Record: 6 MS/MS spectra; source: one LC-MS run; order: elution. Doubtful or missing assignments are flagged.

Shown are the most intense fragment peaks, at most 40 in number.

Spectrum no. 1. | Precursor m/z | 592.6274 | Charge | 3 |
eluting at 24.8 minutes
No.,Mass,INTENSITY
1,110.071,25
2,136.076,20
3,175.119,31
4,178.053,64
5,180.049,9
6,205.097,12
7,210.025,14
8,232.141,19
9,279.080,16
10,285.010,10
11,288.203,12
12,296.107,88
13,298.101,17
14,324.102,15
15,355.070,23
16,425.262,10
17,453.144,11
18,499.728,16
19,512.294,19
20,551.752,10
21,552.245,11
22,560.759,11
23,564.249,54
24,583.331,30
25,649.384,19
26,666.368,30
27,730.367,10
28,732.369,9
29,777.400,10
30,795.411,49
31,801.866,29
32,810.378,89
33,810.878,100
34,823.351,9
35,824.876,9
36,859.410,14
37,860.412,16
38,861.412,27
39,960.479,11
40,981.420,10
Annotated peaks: 136.076 imm(Y) | 175.119 y1 | 232.141 y2 | 499.728 y8^2+ | 564.249 y9^2+ | 649.384 b3 | 823.351 y6-NH3 | 981.420 y8-NH3
What it could be:
1. K(+304.21)TDEGTYRC(+57.02)EGR	fair
2. (+304.21)-KTDEGTYRC(+57.02)EGR	speculative
Localization is not certain.
Observed mass: 1774.860 Da

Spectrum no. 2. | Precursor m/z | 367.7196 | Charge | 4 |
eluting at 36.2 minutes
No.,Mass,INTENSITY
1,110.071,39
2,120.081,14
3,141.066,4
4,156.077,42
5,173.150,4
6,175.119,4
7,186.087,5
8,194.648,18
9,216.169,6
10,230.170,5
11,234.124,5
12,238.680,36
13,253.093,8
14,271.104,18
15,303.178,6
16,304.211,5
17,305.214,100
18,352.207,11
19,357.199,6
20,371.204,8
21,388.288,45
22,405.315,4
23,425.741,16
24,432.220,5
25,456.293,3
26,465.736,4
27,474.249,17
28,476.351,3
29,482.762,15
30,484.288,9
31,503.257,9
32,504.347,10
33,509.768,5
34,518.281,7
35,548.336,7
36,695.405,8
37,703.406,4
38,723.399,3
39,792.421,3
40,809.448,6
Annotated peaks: 110.071 imm(H) | 120.081 imm(F) | 156.077 y1 | 186.087 internal AN | 253.093 y2-H2O | 271.104 y2 | 305.214 tag ion | 352.207 y3^2+ | 405.315 a1 | 425.741 y4^2+ | 474.249 y5-NH3^2+ | 476.351 a2 | 482.762 y5^2+ | 504.347 b2 | 509.768 y6-NH3^2+ | 518.281 y6^2+ | 548.336 internal K(+304.21)D | 695.405 internal FK(+304.21)D | 703.406 y3 | 809.448 internal NFK(+304.21)D
What it could be:
1. K(+304.21)ANFK(+304.21)DH	good
2. (+304.21)-KANFK(+304.21)DH	speculative
Localization is not certain.
Bond coverage: 6 of 6 | Observed mass: 1466.849 Da | Order not fixed by the main ion series: none

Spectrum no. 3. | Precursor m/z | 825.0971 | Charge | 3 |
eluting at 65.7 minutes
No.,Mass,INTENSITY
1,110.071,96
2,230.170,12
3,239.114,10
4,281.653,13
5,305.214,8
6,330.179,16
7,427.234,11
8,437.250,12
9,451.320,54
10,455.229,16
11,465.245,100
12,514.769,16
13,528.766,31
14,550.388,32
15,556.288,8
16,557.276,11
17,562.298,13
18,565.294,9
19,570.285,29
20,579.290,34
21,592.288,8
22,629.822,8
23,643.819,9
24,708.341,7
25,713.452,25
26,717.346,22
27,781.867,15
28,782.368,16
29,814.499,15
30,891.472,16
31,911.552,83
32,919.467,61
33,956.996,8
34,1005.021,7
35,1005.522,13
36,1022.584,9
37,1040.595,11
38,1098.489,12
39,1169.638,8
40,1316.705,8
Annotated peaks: 110.071 imm(H) | 239.114 internal HT | 305.214 tag ion | 437.250 a1 | 451.320 y1 | 455.229 internal PPPY | 465.245 b1 | 528.766 b6^2+ | 550.388 y2 | 562.298 b2 | 570.285 b7-H2O^2+ | 579.290 b7^2+ | 592.288 internal PPPYH | 643.819 b8-H2O^2+ | 708.341 b9-H2O^2+ | 713.452 y3 | 717.346 b9^2+ | 781.867 b10^2+ | 782.368 b10^2+ isotope | 814.499 y4 | 891.472 a5 | 911.552 y5 | 919.467 b5 | 1005.021 y14^2+ | 1005.522 y14^2+ isotope | 1022.584 y6-H2O | 1040.595 y6 | 1169.638 y7 | 1316.705 y8
What it could be:
1. (+304.21)-C(+57.02)PPPYHTFEEPTYVK(+304.21)	firm
Bond coverage: 12 of 14 | Observed mass: 2472.269 Da | Specificity: one end was not made by the enzyme | Order not fixed by the main ion series: P3-Y5

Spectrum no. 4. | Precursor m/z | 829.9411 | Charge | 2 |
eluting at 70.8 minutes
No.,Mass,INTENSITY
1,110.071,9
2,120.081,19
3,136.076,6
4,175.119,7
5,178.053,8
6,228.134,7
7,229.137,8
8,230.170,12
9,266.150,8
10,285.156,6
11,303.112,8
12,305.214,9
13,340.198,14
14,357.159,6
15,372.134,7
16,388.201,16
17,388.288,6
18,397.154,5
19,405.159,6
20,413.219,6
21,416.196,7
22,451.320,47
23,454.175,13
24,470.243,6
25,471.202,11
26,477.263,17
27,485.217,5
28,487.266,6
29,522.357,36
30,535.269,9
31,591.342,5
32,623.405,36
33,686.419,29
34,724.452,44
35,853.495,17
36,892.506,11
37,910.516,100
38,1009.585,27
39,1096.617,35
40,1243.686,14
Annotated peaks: 120.081 imm(F) | 228.134 internal GGL | 303.112 b4 | 305.214 tag ion | 388.201 a5 | 416.196 b5 | 451.320 y1 | 522.357 y2 | 623.405 y3 | 724.452 y4 | 853.495 y5 | 892.506 y6-H2O | 910.516 y6 | 1009.585 y7 | 1096.617 y8 | 1243.686 y9
What it could be:
1. GMGGLFSVGETTAK(+304.21)	firm
Bond coverage: 10 of 13 | Observed mass: 1657.868 Da | Order not fixed by the main ion series: G1-G4

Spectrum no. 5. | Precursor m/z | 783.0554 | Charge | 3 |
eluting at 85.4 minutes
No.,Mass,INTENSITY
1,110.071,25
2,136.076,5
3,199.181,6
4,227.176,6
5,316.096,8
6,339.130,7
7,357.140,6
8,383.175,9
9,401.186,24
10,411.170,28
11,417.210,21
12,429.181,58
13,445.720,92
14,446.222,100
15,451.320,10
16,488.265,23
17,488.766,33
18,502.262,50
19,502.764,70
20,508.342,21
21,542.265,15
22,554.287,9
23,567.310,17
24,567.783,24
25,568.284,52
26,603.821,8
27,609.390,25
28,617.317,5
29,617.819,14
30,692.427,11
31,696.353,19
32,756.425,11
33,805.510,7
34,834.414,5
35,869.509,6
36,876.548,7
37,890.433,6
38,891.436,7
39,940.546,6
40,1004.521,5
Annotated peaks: 451.320 y1 | 508.342 y2 | 609.390 y3 | 692.427 y4-CH4SO | 756.425 y4 | 805.510 y5-CH4SO | 869.509 y5 | 876.548 y6-CH4SO | 940.546 y6
What it could be:
1. ADC(+57.02)TITMADSDLLALM(+15.99)TGK(+304.21)	good
Bond coverage: 6 of 18 | Observed mass: 2346.144 Da | Order not fixed by the main ion series: A1-L13

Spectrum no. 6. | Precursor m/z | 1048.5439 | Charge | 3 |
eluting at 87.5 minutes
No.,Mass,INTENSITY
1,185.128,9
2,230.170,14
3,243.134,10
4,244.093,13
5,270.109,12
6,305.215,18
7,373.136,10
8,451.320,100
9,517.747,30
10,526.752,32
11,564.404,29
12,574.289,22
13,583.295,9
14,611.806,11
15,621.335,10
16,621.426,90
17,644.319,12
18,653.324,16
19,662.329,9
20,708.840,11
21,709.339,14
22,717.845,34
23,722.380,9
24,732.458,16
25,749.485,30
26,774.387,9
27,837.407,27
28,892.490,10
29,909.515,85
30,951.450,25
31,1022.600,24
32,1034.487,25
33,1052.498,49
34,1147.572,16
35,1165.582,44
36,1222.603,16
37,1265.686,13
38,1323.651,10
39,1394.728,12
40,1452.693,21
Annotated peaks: 185.128 internal IA | 243.134 internal EI | 244.093 internal DQ | 305.215 tag ion | 373.136 internal EDQ | 451.320 y1 | 564.404 y2 | 621.335 b2 | 621.426 y3 | 722.380 b3 | 732.458 y4-NH3 | 749.485 y4 | 837.407 b4 | 892.490 y5-NH3 | 909.515 y5 | 951.450 b5 | 1022.600 y6 | 1034.487 b6-H2O | 1052.498 b6 | 1147.572 b7-H2O | 1165.582 b7 | 1222.603 b8 | 1265.686 y8 | 1323.651 b9 | 1394.728 y9 | 1452.693 b10
What it could be:
1. (+304.21)-W(+15.99)NTDNTLGTEIAIEDQIC(+57.02)QGLK(+304.21)	fair
Observed mass: 3142.610 Da

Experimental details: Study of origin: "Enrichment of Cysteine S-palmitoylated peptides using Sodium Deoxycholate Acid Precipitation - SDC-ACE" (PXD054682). Species in the dataset: Acyrthosiphon pisum and Mus musculus. Enzyme used for proteolysis: trypsin. The spectra were recorded with HCD fragmentation.